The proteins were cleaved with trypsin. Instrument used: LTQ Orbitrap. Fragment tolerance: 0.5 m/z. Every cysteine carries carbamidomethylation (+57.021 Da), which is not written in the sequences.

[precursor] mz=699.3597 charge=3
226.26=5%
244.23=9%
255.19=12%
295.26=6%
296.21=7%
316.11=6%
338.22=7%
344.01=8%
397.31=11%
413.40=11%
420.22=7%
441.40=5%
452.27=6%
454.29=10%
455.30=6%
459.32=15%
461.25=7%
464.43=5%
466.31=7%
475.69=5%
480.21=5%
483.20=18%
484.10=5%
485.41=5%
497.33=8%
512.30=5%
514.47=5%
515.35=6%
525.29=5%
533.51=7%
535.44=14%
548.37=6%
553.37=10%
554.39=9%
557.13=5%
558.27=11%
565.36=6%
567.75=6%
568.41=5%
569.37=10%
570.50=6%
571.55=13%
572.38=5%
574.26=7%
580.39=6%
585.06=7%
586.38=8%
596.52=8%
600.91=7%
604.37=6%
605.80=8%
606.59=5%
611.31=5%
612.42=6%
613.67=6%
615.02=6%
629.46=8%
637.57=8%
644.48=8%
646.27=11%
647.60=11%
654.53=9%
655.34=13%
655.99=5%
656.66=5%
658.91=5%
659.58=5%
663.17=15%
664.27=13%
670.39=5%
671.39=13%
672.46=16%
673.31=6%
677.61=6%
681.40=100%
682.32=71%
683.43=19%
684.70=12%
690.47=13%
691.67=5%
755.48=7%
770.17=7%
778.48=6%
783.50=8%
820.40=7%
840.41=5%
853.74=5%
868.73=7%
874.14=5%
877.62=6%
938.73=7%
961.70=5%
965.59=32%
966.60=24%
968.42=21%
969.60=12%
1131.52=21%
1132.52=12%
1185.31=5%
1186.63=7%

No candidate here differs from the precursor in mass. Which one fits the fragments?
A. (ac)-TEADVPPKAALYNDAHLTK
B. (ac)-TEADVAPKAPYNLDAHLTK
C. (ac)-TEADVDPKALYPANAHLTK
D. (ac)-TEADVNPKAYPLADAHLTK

(ac)-TEADVNPKAYPLADAHLTK, labeled D. Match counts for b and y ions: 11 for A, 10 for B, 12 for C and 16 for D.

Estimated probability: 0.99
Fragment assignments:
965.59	y9+
966.60	y9+ M+1
1131.52	b10+
968.42	b9+
483.20	y9++
672.46	b6+
459.32	b4+
655.34	b6-NH3+ or y12-H2O++
671.39	b12++
1132.52	b10+ M+1
255.19	b2-H2O+
969.60	b9+ M+1
558.27	b5+
569.37	y5+
344.01	b3+
605.80	b11-H2O++
755.48	y7+
673.31	b6+ M+1